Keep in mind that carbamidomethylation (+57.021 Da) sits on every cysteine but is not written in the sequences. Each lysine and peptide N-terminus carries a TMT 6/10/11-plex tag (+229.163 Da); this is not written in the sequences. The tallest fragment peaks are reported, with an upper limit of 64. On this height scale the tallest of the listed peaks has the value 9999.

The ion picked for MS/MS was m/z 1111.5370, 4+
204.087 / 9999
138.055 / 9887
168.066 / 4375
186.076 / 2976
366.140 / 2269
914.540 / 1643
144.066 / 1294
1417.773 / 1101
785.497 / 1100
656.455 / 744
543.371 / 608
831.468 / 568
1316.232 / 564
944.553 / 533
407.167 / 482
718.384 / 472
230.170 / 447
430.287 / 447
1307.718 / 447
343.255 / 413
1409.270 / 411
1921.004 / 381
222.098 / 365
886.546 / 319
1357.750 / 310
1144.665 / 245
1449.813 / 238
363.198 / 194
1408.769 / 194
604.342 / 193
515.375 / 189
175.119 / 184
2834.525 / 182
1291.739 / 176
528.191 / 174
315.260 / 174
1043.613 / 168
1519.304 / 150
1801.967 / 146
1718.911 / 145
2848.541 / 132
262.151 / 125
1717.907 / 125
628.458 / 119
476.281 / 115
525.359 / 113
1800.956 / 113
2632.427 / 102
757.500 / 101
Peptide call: LSLLEEPGNGTFTVILNQLTSR, glycosylated (about 1810 Da of glycan, composition uncertain), taking the precursor as the M+2 isotope peak 90%
Fragment matches: ox HexNAc fragment = 138.055, ox HexNAc fragment = 144.066, ox HexNAc-2H2O = 168.066, y1 = 175.119, ox HexNAc-H2O = 186.076, ox HexNAc = 204.087, tag ion = 230.170, y2 = 262.151, a1 = 315.260, b1 = 343.255, y3 = 363.198, ox HexHexNAc = 366.140, b2 = 430.287, y4 = 476.281, a3 = 515.375, b3-H2O = 525.359, ox Hex2HexNAc = 528.191, b3 = 543.371, y5 = 604.342, a4 = 628.458, b4 = 656.455, y6 = 718.384, a5 = 757.500, b5 = 785.497, y7 = 831.468, a6 = 886.546, b6 = 914.540, y8 = 944.553, y9 = 1043.613, y10 = 1144.665, y11 = 1291.739, Y0^2 = 1316.232, Y1^2 = 1417.773, y13 = 1449.813, Y2^2 = 1519.304, Y1 = 2834.525

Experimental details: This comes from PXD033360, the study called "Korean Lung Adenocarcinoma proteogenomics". The sample was obtained from Homo sapiens. Experimental condition: material: lung tissue; clinical group: never-smoker lung adenocarcinoma without EGFR or ALK alteration; extract: tryptic peptides, high-pH reversed-phase fraction, global proteome; fraction: 19. Proteins were digested with trypsin. Fragmentation: HCD; instrument: Q Exactive.